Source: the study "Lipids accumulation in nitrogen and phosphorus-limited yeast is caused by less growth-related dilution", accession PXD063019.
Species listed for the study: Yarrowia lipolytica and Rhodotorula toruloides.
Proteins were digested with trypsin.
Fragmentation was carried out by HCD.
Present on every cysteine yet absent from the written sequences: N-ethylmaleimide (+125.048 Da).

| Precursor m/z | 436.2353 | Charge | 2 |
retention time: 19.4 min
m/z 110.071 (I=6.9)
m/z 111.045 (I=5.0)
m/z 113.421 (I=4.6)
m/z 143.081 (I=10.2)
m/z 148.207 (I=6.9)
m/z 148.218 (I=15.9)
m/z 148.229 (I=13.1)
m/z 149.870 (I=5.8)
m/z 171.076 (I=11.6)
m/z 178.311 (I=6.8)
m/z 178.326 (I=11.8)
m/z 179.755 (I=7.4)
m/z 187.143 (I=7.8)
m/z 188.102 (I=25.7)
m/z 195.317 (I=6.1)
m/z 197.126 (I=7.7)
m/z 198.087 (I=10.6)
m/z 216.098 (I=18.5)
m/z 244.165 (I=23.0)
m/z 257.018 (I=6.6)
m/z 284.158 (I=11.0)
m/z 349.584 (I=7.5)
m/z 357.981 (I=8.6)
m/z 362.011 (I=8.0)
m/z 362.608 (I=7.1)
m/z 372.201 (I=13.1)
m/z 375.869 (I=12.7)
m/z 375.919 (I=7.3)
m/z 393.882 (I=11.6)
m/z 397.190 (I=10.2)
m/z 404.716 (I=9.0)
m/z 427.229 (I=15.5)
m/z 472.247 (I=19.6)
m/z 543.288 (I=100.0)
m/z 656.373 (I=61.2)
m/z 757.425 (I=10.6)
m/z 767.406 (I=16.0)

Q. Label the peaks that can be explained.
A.
- 244.165: y2 +PK
- 472.247: y4 +NN
- 543.288: y5 +A
- 656.373: y6 +I
- 757.425: y7 +T
- 216.098: b2 +NT
- 198.087: b2-H2O
- 188.102: a2
- 427.229: precursor-H2O^2+

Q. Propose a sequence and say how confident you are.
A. {"NTIANNPK": 0.99}

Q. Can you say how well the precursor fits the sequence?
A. From the calculated m/z, 436.2352, an error of +0.1 ppm follows.

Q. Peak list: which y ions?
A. y2, y4, y5, y6 and y7.